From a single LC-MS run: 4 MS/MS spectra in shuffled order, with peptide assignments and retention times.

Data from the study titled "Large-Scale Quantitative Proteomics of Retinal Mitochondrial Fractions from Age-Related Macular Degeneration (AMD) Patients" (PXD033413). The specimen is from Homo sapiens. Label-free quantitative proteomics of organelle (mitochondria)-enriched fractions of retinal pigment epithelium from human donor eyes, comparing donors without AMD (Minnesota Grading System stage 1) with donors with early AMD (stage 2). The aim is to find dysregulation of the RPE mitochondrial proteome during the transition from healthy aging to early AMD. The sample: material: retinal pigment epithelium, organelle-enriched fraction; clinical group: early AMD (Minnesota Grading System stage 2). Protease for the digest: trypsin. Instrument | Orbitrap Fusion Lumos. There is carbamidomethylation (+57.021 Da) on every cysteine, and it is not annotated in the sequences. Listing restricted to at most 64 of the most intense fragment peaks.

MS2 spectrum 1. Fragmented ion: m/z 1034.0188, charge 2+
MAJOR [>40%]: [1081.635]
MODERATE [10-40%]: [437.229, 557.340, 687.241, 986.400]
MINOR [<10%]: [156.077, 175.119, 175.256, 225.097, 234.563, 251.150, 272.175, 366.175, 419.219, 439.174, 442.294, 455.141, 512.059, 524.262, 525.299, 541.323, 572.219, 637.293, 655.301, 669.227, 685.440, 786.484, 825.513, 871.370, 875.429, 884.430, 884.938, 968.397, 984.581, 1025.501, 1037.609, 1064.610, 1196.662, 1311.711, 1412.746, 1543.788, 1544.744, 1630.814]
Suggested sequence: WLHSMTDDPPTTKPLTAR, 99%
Explained peaks: 1081.635 y10, 437.229 b3, 986.400 b8, 557.340 y5, 1630.814 y15, 884.938 y16^2 13C, 225.097 internal-HS, 525.299 internal-PPTTK, 524.262 b4, 1196.662 y11, 419.219 b3-H2O, 1064.610 y10-NH3, 1543.788 y14, 1412.746 y13, 875.429 y16-H2O^2, 272.175 a2, 884.430 y16^2, 968.397 b8-H2O, 871.370 b7, 984.581 y9, 637.293 b5-H2O, 541.323 y10^2, 655.301 b5, 685.440 y6, 251.150 internal-LH, 1025.501 p-NH3^2, 175.119 y1, 786.484 y7
RT: 47.7 min

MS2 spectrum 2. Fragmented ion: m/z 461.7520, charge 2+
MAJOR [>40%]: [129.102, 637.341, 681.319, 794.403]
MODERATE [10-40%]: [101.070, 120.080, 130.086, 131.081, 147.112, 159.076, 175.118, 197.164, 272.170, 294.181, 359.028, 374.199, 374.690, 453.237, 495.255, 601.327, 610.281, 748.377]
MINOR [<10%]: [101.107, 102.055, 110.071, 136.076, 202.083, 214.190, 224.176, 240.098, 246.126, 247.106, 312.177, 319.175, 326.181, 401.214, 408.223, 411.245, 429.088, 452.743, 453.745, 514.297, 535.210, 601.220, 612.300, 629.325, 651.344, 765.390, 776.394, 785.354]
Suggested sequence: KLADSNFK, 99%
Explained peaks: 129.102 y1-H2O, 681.319 y6, 794.403 y7, 495.255 y4, 147.112 y1, 453.237 p-NH3^2, 130.086 y1-NH3, 120.080 imm. F, 294.181 y2, 610.281 y5, 601.327 a6, 776.394 b7, 612.300 b6-NH3, 408.223 y3, 101.107 a1, 629.325 b6, 452.743 p-H2O^2, 224.176 b2-H2O, 214.190 a2
RT: 23.9 min

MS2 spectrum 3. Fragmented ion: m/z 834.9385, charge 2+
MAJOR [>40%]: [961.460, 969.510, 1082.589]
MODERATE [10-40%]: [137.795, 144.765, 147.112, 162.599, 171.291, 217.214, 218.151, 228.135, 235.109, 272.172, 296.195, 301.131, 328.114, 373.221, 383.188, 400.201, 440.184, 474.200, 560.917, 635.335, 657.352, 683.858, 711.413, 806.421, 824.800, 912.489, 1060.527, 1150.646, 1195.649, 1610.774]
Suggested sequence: IAECLLGSNPQLTPR, 99%
Explained peaks: 969.510 y9, 1082.589 y10, 373.221 y3, 474.200 b4, 711.413 y6, 912.489 y8, 272.172 y2
RT: 76.3 min

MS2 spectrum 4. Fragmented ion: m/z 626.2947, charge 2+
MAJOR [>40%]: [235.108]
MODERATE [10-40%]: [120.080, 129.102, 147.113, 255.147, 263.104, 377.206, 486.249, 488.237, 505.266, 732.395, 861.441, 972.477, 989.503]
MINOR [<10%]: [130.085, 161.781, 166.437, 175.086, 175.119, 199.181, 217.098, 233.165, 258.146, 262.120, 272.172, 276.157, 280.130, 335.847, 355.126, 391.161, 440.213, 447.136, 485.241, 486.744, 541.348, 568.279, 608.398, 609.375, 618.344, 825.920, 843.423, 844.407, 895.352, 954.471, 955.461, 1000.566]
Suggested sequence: DFQENLQTEK, 99%
Explained peaks: 235.108 a2, 861.441 y7, 972.477 y8-NH3, 377.206 y3, 989.503 y8, 732.395 y6, 120.080 imm. F, 486.249 y8-H2O^2, 263.104 b2, 505.266 y4, 129.102 y1-H2O, 147.113 y1, 488.237 y4-NH3, 486.744 y8-NH3^2, 843.423 y7-H2O, 391.161 b3, 844.407 y7-NH3, 618.344 y5, 485.241 internal-QENL, 258.146 y2-H2O, 276.157 y2, 130.085 y1-NH3
RT: 35.1 min